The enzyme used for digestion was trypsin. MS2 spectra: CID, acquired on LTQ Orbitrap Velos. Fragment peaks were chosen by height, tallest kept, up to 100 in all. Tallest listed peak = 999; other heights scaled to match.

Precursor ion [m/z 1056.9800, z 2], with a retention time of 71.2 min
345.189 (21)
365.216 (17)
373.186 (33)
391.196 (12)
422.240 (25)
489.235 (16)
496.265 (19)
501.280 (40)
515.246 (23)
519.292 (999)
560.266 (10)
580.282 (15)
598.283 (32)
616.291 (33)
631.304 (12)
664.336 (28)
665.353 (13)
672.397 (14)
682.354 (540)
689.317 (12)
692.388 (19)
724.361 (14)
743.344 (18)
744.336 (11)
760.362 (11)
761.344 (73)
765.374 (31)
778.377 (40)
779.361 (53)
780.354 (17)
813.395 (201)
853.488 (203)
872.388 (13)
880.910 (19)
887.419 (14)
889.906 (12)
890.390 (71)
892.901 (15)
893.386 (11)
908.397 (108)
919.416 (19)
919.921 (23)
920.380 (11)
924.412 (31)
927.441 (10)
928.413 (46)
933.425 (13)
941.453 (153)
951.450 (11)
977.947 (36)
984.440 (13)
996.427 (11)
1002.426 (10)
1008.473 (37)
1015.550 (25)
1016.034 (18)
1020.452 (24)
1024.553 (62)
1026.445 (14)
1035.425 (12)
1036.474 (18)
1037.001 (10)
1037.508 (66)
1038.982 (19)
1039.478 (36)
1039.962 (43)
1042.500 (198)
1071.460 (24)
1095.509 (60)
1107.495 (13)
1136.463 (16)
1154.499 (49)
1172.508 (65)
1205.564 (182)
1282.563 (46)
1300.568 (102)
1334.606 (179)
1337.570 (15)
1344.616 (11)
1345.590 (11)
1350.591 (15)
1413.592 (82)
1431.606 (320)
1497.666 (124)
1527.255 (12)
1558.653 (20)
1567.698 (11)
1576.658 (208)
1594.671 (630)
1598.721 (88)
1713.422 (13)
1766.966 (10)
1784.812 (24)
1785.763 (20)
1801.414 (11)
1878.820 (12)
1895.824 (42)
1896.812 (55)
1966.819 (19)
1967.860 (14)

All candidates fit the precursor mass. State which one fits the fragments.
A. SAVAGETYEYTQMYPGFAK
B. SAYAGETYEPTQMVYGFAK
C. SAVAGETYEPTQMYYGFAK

Option: A; peptide: SAVAGETYEYTQMYPGFAK.

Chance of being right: 0.99
Peak identities: y(3) (365.216), internal PGFA (373.186), y(4) (422.240), b(6) (515.246), y(5) (519.292), b(7)-18 (598.283), b(7) (616.291), y(6) (682.354), b(8)-18 (761.344), b(8) (779.361), y(7) (813.395), b(9)-18 (890.390), y(15)^2 (892.901), b(9) (908.397), y(16)-18^2 (919.416), y(16)-18^2+i (919.921), y(16)^2 (928.413), y(8) (941.453), y(17)^2 (977.947), y(9) (1042.500), b(10) (1071.460), b(11)-18 (1154.499), b(11) (1172.508), y(10) (1205.564), b(12)-18 (1282.563), b(12) (1300.568), y(11) (1334.606), b(13)-18 (1413.592), b(13) (1431.606), y(12) (1497.666), b(14)-18 (1576.658), b(14) (1594.671), y(13) (1598.721), b(17) (1895.824), b(17)+i (1896.812)